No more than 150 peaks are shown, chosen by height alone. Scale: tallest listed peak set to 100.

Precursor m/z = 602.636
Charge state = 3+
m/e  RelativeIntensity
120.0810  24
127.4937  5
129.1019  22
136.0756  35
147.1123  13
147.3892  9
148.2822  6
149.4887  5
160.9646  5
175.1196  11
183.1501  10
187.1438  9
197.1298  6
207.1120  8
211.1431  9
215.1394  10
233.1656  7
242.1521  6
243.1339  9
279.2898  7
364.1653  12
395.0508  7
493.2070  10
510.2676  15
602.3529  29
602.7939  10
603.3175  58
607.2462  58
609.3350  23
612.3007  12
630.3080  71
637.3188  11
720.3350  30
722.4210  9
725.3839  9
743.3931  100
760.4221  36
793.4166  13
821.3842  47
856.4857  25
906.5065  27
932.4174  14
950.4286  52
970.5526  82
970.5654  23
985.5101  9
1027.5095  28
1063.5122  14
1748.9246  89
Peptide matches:
  KEDGTVIIETINEC(cam)GK | confident, 99%
PTMs: carbamidomethylation on C14
Calculated monoisotopic mass: 1804.8877 Da
Matched intensity: 47%
Bonds covered: 9 of 15
Protein match: Uncharacterized protein LOC113508696 (LOC113508696, A0A7E5X4Z5)
Taxon: Trichoplusia ni
Observed mass: 1804.886 Da
Assigned peaks:
147.11 → y1
364.17 → y3
493.21 → y4
607.25 → y5
720.34 → y6
821.38 → y7
950.43 → y8
1063.51 → y9
630.31 → b6
743.39 → b7
856.49 → b8
985.51 → b9
129.10 → y1-H2O
932.42 → y8-H2O
612.30 → b6-H2O
725.38 → b7-H2O
187.14 → internal-TI-CO
197.13 → internal-TI-H2O
215.14 → internal-TI
243.13 → internal-IE

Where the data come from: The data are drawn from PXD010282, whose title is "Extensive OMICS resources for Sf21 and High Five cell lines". Organisms in this study: Spodoptera frugiperda and Trichoplusia ni. Recorded for this sample: strain: High Five; material: cells; extract: tryptic peptides, high pH reversed-phase prefractionated; method: MaxQuant Andromeda peak list, HCD FTMS. Protease for the digest: trypsin. Charge deconvolution was applied to those fragments whose charge was readable.